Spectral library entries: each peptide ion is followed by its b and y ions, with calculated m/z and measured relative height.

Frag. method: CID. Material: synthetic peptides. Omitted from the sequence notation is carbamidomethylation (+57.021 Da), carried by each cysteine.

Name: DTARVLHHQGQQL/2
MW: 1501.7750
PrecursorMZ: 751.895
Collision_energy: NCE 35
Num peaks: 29
260.16 6 y(2)
355.68 1 y(6)^2+
388.22 2 y(3)
397.22 1 b(7)^2+
424.21 4 y(7)^2+
444.22 13 b(4)
445.24 5 y(4)
465.75 5 b(8)^2+
480.75 1 y(8)^2+
529.78 23 b(9)^2+
530.29 23 y(9)^2+
543.29 12 b(5)
558.29 6 b(10)^2+
573.30 20 y(5)
608.34 8 y(10)^2+
622.32 41 b(11)^2+
656.37 53 b(6)
686.35 100 b(12)^2+
694.38 71 y(12)^2+
710.36 80 y(6)
793.43 93 b(7)
847.42 45 y(7)
930.49 63 b(8)
960.50 8 y(8)
1058.55 34 b(9)
1059.57 18 y(9)
1115.57 5 b(10)
1215.67 1 y(10)
1243.63 6 b(11)

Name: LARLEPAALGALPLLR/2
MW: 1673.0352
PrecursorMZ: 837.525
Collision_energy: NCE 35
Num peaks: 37
288.20 1 y(2)
341.23 11 b(3)
401.29 1 y(3)
454.31 6 b(4)
462.31 1 y(9)^2+
468.29 1 b(9)^2+
496.80 4 b(10)^2+
498.34 9 y(4)
532.32 5 b(11)^2+
546.35 1 y(11)^2+
583.36 39 b(5)
588.86 3 b(12)^2+
611.42 5 y(5)
637.39 2 b(13)^2+
667.41 1 y(13)^2+
680.41 2 b(6)
682.46 4 y(6)
693.93 6 b(14)^2+
739.48 12 y(7)
745.46 10 y(14)^2+
750.47 3 b(15)^2+
751.45 4 b(7)
822.48 6 b(8)
852.57 7 y(8)
923.60 7 y(9)
935.57 4 b(9)
992.59 5 b(10)
994.64 3 y(10)
1063.63 13 b(11)
1091.69 100 y(11)
1176.71 32 b(12)
1220.74 11 y(12)
1273.76 1 b(13)
1333.82 16 y(13)
1386.85 4 b(14)
1489.92 1 y(14)
1499.93 13 b(15)

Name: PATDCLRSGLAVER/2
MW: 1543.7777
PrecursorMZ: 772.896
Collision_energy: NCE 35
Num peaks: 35
270.14 2 b(3)
304.16 2 y(2)
366.21 1 y(7)^2+
385.17 3 b(4)
403.23 2 y(3)
444.26 1 y(8)^2+
451.21 1 b(8)^2+
474.27 5 y(4)
479.72 1 b(9)^2+
500.80 2 y(9)^2+
536.27 1 b(10)^2+
545.20 2 b(5)
580.81 100 y(10)^2+
587.35 2 y(5)
621.32 3 b(12)^2+
638.33 6 y(11)^2+
644.37 9 y(6)
658.29 2 b(6)
685.84 2 b(13)^2+
688.85 3 y(12)^2+
724.37 4 y(13)^2+
731.40 20 y(7)
814.39 5 b(7)
887.51 1 y(8)
901.42 2 b(8)
958.44 3 b(9)
1000.59 1 y(9)
1071.53 3 b(10)
1142.56 5 b(11)
1160.62 1 y(10)
1241.63 7 b(12)
1275.65 1 y(11)
1370.67 23 b(13)
1376.70 1 y(12)
1447.73 1 y(13)

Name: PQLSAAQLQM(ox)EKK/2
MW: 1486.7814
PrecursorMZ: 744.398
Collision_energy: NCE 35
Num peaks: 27
226.12 75 b(2)
275.21 12 y(2)
339.20 46 b(3)
396.72 6 y(6)^2+
404.25 16 y(3)
426.23 23 b(4)
496.27 9 y(8)^2+
497.27 15 b(5)
551.29 41 y(4)
568.31 28 b(6)
575.30 6 y(10)^2+
631.84 36 y(11)^2+
671.35 13 b(12)^2+
679.34 90 y(5)
695.87 57 y(12)^2+
696.37 79 b(7)
792.43 62 y(6)
809.45 38 b(8)
920.49 46 y(7)
937.51 17 b(9)
991.52 75 y(8)
1062.56 46 y(9)
1084.55 13 b(10)
1149.59 84 y(10)
1213.59 38 b(11)
1262.68 58 y(11)
1341.68 100 b(12)

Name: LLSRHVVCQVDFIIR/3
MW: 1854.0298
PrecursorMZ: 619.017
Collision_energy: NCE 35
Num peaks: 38
175.12 3 y(1)
201.15 2 y(3)^2+
227.18 5 b(2)
288.20 5 y(2)
304.19 5 b(5)^2+
314.21 2 b(3)
332.19 1 y(5)^2+
353.72 35 b(6)^2+
401.29 13 y(3)
403.26 41 b(7)^2+
445.76 3 y(7)^2+
470.31 12 b(4)
483.27 35 b(8)^2+
525.77 38 y(8)^2+
547.30 86 b(9)^2+
548.36 51 y(4)
575.31 36 y(9)^2+
596.83 94 b(10)^2+
607.37 44 b(5)
624.84 2 y(10)^2+
654.35 36 b(11)^2+
663.38 85 y(5)
693.37 7 y(11)^2+
706.44 37 b(6)
727.88 13 b(12)^2+
762.45 45 y(6)
771.42 3 y(12)^2+
784.42 16 b(13)^2+
805.50 39 b(7)
814.94 100 y(13)^2+
871.48 16 y(14)^2+
890.51 31 y(7)
965.53 5 b(8)
1050.54 37 y(8)
1093.59 2 b(9)
1149.61 9 y(9)
1192.66 1 b(10)
1248.68 1 y(10)

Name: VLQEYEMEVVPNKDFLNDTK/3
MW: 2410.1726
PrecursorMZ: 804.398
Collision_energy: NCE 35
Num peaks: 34
248.16 4 y(2)
341.22 9 b(3)
363.19 1 y(3)
369.20 1 y(6)^2+
426.71 1 y(7)^2+
470.26 6 b(4)
477.23 2 y(4)
547.78 1 y(9)^2+
590.31 1 y(5)
596.30 40 y(10)^2+
633.32 4 b(5)
645.84 34 y(11)^2+
695.37 10 y(12)^2+
737.38 6 y(6)
759.89 10 y(13)^2+
762.37 5 b(6)
825.41 15 y(14)^2+
852.41 1 y(7)
889.94 42 y(15)^2+
893.41 3 b(7)
967.98 3 b(16)^2+
980.50 1 y(8)
1022.45 2 b(8)
1025.00 1 b(17)^2+
1035.99 100 y(17)^2+
1082.52 5 b(18)^2+
1094.55 1 y(9)
1121.52 11 b(9)
1133.04 1 b(19)^2+
1156.56 12 y(19)^2+
1191.60 3 y(10)
1220.59 12 b(10)
1389.74 1 y(12)
1559.78 1 b(13)

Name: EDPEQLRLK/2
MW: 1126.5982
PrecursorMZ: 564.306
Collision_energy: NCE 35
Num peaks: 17
245.08 1 b(2)
260.20 1 y(2)
342.13 1 b(3)
416.30 2 y(3)
434.71 1 b(7)^2+
442.27 100 y(7)^2+
491.25 1 b(8)^2+
499.79 4 y(8)^2+
529.38 2 y(4)
599.23 1 b(5)
657.44 2 y(5)
712.31 1 b(6)
786.48 1 y(6)
868.42 1 b(7)
883.54 3 y(7)
981.50 2 b(8)
998.56 1 y(8)

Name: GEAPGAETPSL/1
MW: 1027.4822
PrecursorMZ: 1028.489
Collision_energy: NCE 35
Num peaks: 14
316.19 3 y(3)
355.16 6 b(4)
412.18 1 b(5)
417.23 6 y(4)
483.22 1 b(6)
546.28 1 y(5)
612.26 12 b(7)
617.31 1 y(6)
674.34 1 y(7)
713.31 74 b(8)
771.39 100 y(8)
810.36 1 b(9)
842.43 27 y(9)
897.39 7 b(10)

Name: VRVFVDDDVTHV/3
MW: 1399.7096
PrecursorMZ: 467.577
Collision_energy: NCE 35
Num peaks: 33
178.60 1 y(3)^2+
228.13 5 y(4)^2+
251.66 3 b(4)^2+
255.15 6 y(2)
256.18 10 b(2)
285.65 7 y(5)^2+
301.19 20 b(5)^2+
343.16 28 y(6)^2+
355.25 8 b(3)
356.19 100 y(3)
358.71 36 b(6)^2+
400.67 44 y(7)^2+
416.22 37 b(7)^2+
450.21 16 y(8)^2+
455.26 70 y(4)
473.74 13 b(8)^2+
502.31 38 b(4)
523.27 34 b(9)^2+
523.74 28 y(9)^2+
570.29 35 y(5)
573.79 8 b(10)^2+
601.38 50 b(5)
642.32 12 b(11)^2+
651.33 1 y(11)^2+
685.32 27 y(6)
716.41 23 b(6)
800.34 24 y(7)
831.44 6 b(7)
899.41 1 y(8)
946.46 12 b(8)
1045.53 1 b(9)
1046.48 1 y(9)
1146.58 1 b(10)

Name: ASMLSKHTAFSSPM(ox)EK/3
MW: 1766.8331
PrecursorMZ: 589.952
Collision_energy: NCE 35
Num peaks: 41
212.10 1 y(3)^2+
260.63 1 y(4)^2+
276.16 20 y(2)
290.12 13 b(3)
304.14 1 y(5)^2+
347.66 3 y(6)^2+
378.20 5 b(7)^2+
403.20 10 b(4)
421.19 6 y(7)^2+
423.19 3 y(3)
428.72 25 b(8)^2+
456.71 4 y(8)^2+
464.24 67 b(9)^2+
490.23 5 b(5)
507.23 14 y(9)^2+
520.24 33 y(4)
537.77 99 b(10)^2+
575.76 15 y(10)^2+
581.29 25 b(11)^2+
607.28 32 y(5)
618.33 2 b(6)
624.81 14 b(12)^2+
639.81 8 y(11)^2+
673.33 5 b(13)^2+
683.33 87 y(12)^2+
694.31 70 y(6)
739.87 81 y(13)^2+
746.85 6 b(14)^2+
755.39 6 b(7)
805.39 72 y(14)^2+
811.37 20 b(15)^2+
841.38 100 y(7)
848.91 9 y(15)^2+
856.43 4 b(8)
912.41 22 y(8)
927.47 4 b(9)
1013.46 5 y(9)
1074.54 1 b(10)
1150.52 5 y(10)
1161.57 1 b(11)
1248.60 1 b(12)

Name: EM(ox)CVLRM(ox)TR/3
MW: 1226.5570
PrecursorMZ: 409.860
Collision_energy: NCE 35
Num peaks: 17
175.12 1 y(1)
212.10 1 y(3)^2+
276.17 3 y(2)
277.09 1 b(2)
290.16 25 y(4)^2+
346.70 100 y(5)^2+
396.23 43 y(6)^2+
423.20 4 y(3)
437.12 1 b(3)
476.25 55 y(7)^2+
476.71 30 b(7)^2+
527.23 1 b(8)^2+
536.18 1 b(4)
549.76 1 y(8)^2+
649.27 1 b(5)
791.46 1 y(6)
952.40 1 b(7)

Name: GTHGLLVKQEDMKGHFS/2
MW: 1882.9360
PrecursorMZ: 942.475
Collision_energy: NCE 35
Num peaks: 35
296.14 1 b(3)
353.16 2 b(4)
390.18 4 y(3)
447.20 8 y(4)
466.24 6 b(5)
532.30 1 b(10)^2+
575.29 8 y(5)
579.32 14 b(6)
603.78 1 y(10)^2+
653.32 1 y(11)^2+
655.33 1 b(12)^2+
678.39 27 b(7)
706.33 29 y(6)
719.38 1 b(13)^2+
747.89 2 b(14)^2+
766.40 2 y(13)^2+
794.91 6 y(14)^2+
806.49 8 b(8)
816.42 47 b(15)^2+
821.36 9 y(7)
863.44 24 y(15)^2+
889.95 100 b(16)^2+
934.55 6 b(9)
950.40 1 y(8)
1063.59 10 b(10)
1078.46 8 y(9)
1178.62 33 b(11)
1206.56 25 y(10)
1305.63 16 y(11)
1309.66 9 b(12)
1418.71 7 y(12)
1437.75 17 b(13)
1494.77 4 b(14)
1531.79 2 y(13)
1588.82 4 y(14)